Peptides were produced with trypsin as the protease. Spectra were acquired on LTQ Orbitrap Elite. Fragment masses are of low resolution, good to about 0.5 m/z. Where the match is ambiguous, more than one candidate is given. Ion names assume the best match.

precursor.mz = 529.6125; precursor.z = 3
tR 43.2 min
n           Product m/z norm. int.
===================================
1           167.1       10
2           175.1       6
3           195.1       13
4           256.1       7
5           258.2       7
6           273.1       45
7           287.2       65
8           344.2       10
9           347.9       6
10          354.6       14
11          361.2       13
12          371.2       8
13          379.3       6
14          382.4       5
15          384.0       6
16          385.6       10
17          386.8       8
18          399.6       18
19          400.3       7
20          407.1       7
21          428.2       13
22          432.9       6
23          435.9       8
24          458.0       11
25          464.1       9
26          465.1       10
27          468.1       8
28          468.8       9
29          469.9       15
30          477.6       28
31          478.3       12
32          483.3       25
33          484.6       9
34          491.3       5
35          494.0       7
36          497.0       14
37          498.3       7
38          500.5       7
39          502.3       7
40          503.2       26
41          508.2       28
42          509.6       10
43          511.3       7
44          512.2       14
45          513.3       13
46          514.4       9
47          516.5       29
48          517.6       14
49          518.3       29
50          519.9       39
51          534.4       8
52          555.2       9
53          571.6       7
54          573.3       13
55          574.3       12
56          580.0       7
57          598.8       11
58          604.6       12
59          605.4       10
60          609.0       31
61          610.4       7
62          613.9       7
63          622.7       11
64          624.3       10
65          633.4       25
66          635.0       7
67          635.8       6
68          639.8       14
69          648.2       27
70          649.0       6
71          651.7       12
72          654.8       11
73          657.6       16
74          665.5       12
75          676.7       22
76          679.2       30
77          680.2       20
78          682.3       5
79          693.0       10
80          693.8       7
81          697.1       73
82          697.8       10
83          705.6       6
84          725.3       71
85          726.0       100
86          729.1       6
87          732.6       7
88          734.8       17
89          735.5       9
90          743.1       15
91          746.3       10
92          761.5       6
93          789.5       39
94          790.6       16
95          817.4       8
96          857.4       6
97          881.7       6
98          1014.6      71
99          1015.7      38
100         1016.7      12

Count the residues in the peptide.
Residues: 14.

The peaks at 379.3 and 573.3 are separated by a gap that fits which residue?
A gap of 194.0 fits histidine (H) with carbamidomethylation, residue mass 194.1.

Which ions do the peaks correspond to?
- 175.1: y1
- 371.2: y3
- 534.4: y4
- 633.4: y5
- 732.6: y6
- 789.5: y7
- 1014.6: y9
- 508.2: y9++
- 697.1: y12++
- 725.3: y13++
- 195.1: b2
- 379.3: b4
- 573.3: b5
- 287.2: b5++
- 399.6: b7++
- 428.2: b8++
- 609.0: b11++
- 657.6: b12++
- 361.2: b4-H2O
- 555.2: b5-H2O
- 167.1: a2
- 648.2: y11++ or b12-H2O++
- 790.6: y7 isotope
- 1015.7: y9 isotope

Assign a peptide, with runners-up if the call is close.
HGPSH[Carbamidomethyl]PQGVVYPVR
Estimated confidence: highly likely